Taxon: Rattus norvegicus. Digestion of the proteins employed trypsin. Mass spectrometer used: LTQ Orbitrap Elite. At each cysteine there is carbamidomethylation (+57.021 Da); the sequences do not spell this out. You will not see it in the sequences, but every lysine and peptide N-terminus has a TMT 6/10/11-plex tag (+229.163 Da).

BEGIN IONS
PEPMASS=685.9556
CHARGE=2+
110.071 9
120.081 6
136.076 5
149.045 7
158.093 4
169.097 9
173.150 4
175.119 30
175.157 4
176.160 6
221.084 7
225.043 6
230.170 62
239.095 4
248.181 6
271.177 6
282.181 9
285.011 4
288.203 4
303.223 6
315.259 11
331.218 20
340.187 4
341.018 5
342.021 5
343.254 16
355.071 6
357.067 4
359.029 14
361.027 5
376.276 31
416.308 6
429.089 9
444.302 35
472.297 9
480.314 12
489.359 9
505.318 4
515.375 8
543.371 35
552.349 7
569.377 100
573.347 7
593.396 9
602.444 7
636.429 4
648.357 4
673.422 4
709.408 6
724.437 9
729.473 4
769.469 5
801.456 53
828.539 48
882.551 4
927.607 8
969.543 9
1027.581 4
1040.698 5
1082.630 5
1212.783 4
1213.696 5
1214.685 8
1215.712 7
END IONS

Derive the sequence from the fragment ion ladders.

The precursor is at m/z 685.9556, its charge is 2+, and its neutral mass is 1369.897 Da.

y ions in order from the C-terminus, measured from water plus a proton (19.018):
y1 376.276: +357.258 = K(+229.16)
y2 489.359: +113.083 = L/I
y3 602.444: +113.085 = L/I
y5 828.539: +226.095 = a gap consistent with E + P
y6 927.607: +99.068 = V
y7 1040.698: +113.091 = L/I
The gap from the last y ion to the whole peptide (MH+) is 330.21, which corresponds to T with the terminal +229.16

b ladder as read from the N-terminus, with a proton (1.007) as the base:
b1 331.218: +330.211 = T with the terminal +229.16
b2 444.302: +113.084 = L/I
b3 543.371: +99.069 = V
b5 769.469: +226.098 = a gap consistent with E + P
b6 882.551: +113.082 = L/I
Last b -> MH+ - H2O (whole peptide): 470.34 = a gap consistent with K(+229.16) + L/I

These singly charged ions give only part of the sequence: TLV{226.098}LLK. Leu and Ile weigh the same, so both are written L.

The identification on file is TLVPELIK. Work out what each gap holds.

Gap 226.098 -> PE (226.095)
The peptide's calculated mass is 1369.895 Da.

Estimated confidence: confident
Explained peaks: 230.170 cleaved tag, 303.223 a1, 331.218 b1, 340.187 internal-PEL, 376.276 y1, 416.308 a2, 444.302 b2, 489.359 y2, 515.375 a3, 543.371 b3, 602.444 y3, 769.469 b5, 828.539 y5, 882.551 b6, 927.607 y6, 1040.698 y7